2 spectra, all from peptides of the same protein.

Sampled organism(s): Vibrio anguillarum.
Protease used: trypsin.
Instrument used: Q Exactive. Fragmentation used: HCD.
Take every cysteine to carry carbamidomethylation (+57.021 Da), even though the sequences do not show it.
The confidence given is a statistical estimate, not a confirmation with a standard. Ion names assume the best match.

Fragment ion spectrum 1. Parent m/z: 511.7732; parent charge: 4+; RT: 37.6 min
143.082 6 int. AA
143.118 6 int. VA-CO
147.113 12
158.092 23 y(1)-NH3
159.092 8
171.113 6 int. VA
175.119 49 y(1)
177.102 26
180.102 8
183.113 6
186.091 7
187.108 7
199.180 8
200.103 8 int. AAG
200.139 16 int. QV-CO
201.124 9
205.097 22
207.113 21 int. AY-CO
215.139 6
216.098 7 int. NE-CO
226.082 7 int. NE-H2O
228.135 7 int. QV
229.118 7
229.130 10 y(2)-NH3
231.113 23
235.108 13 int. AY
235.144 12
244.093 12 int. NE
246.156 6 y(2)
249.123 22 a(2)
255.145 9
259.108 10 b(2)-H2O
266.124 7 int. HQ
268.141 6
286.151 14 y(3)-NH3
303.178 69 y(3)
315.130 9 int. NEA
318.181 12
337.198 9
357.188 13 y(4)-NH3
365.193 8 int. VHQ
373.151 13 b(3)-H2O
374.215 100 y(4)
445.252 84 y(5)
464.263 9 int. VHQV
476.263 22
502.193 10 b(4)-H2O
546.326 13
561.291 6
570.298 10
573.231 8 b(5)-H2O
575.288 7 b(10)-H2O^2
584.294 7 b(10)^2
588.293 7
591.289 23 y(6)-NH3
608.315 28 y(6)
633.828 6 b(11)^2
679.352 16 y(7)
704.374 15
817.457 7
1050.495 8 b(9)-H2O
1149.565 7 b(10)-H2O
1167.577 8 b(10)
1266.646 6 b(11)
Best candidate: EFNEALVHQVVVAYAAGAR - 0.99

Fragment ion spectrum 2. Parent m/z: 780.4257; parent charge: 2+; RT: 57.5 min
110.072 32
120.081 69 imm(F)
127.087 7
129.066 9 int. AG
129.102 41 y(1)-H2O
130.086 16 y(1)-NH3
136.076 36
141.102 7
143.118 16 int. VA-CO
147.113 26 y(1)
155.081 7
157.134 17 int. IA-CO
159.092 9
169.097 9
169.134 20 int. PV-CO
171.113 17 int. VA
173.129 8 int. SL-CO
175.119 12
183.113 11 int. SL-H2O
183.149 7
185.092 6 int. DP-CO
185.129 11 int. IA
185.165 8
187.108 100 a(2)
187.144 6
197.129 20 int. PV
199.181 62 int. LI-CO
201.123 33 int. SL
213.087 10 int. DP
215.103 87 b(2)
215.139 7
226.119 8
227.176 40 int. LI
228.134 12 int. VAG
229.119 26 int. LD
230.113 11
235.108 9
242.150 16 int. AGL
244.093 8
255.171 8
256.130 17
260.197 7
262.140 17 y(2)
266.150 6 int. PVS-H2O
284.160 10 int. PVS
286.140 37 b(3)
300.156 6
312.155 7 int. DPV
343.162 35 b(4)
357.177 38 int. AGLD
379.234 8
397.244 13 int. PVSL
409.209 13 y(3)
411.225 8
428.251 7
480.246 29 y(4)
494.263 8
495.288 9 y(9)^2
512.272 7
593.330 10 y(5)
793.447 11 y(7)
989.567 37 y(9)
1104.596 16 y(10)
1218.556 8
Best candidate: DVAGLDPVSLIAFDK - 0.90

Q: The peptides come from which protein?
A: Large ribosomal subunit protein uL4 (rplD, A0A191W6J6).

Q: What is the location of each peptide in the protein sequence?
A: EFNEALVHQVVVAYAAGAR (21-39), DVAGLDPVSLIAFDK (170-184).

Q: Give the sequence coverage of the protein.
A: 34 of 200 residues (17%).